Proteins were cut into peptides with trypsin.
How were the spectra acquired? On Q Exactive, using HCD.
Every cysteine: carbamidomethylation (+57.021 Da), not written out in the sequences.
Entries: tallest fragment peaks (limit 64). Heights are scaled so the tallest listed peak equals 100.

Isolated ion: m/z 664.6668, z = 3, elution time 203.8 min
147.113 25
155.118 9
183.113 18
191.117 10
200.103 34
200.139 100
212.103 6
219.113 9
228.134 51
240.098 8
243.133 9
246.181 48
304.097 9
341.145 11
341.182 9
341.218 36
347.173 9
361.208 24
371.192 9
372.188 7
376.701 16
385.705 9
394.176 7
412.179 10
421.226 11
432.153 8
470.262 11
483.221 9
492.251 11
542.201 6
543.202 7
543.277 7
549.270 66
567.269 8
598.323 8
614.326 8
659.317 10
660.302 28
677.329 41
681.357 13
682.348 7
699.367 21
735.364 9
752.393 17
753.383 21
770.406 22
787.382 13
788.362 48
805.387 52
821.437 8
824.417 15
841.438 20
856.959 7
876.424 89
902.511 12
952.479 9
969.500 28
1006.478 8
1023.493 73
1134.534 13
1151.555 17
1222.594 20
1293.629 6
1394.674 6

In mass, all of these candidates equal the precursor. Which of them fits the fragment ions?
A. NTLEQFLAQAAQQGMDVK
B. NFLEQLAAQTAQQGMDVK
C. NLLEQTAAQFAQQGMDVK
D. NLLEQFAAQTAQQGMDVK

C

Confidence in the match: confident, 99%
Assignments: 147.113 is y1; 191.117 is int. FA-CO; 200.103 is int. AQ; 200.139 is a2; 219.113 is int. FA; 228.134 is b2; 243.133 is int. LE; 246.181 is y2; 304.097 is int. GMD; 341.218 is b3; 347.173 is int. AQF; 361.208 is y3; 371.192 is int. LEQ; 372.188 is int. QTAA; 432.153 is int. QGMD; 470.262 is b4; 492.251 is y4; 549.270 is y5; 567.269 is y10-H2O(2+); 598.323 is b5; 659.317 is y6-H2O; 660.302 is y6-NH3; 677.329 is y6; 681.357 is b6-H2O; 699.367 is b6; 752.393 is b7-H2O; 753.383 is b7-NH3; 770.406 is b7; 787.382 is y7-H2O; 788.362 is y7-NH3; 805.387 is y7; 824.417 is b8-NH3; 841.438 is b8; 876.424 is y8; 952.479 is b9-NH3; 969.500 is b9; 1023.493 is y9; 1134.534 is y10-NH3; 1151.555 is y10; 1222.594 is y11; 1293.629 is y12; 1394.674 is y13